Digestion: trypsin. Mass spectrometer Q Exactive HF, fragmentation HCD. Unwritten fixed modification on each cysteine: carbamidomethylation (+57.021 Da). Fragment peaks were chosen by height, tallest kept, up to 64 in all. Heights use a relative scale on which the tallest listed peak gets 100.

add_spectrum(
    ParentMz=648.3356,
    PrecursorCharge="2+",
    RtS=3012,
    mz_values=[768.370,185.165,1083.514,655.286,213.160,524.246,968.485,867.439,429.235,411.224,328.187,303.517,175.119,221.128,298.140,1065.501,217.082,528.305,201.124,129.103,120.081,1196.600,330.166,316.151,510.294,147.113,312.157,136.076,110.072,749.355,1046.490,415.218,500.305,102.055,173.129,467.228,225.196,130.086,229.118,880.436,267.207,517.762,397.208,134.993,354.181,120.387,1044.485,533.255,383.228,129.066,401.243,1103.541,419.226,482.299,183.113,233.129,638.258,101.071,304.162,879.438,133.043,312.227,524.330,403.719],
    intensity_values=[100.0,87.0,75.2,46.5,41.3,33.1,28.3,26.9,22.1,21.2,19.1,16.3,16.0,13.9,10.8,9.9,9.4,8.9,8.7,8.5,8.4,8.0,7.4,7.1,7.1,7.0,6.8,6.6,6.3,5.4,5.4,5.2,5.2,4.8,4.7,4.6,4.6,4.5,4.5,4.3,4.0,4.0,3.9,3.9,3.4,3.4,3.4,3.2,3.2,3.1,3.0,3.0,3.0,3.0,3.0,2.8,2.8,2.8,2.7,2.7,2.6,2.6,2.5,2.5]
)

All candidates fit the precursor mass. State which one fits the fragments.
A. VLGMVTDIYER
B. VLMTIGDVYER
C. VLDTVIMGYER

VLDTVIMGYER, option C. Match counts for b and y ions: 6 for A, 6 for B and 14 for C.

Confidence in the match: very strong
Labelled peaks:
| m/z | ion |
|---|---|
| 175.119 | y1 |
| 304.162 | y2 |
| 467.228 | y3 |
| 524.246 | y4 |
| 655.286 | y5 |
| 768.370 | y6 |
| 867.439 | y7 |
| 968.485 | y8 |
| 1083.514 | y9 |
| 1196.600 | y10 |
| 213.160 | b2 |
| 328.187 | b3 |
| 429.235 | b4 |
| 528.305 | b5 |
| 638.258 | y5-NH3 |
| 1065.501 | y9-H2O |
| 533.255 | y9-H2O 2+ |
| 411.224 | b4-H2O |
| 510.294 | b5-H2O |
| 1103.541 | b10-H2O |
| 185.165 | a2 |
| 500.305 | a5 |
| 173.129 | internal TV-CO |
| 183.113 | internal TV-H2O |
| 201.124 | internal TV |
| 217.082 | internal DT |
| 229.118 | internal LD |
| 298.140 | internal DTV-H2O |
| 312.157 | internal LDT-H2O |
| 316.151 | internal DTV |
| 330.166 | internal LDT |
| 102.055 | Imm-E |
| 136.076 | Imm-Y |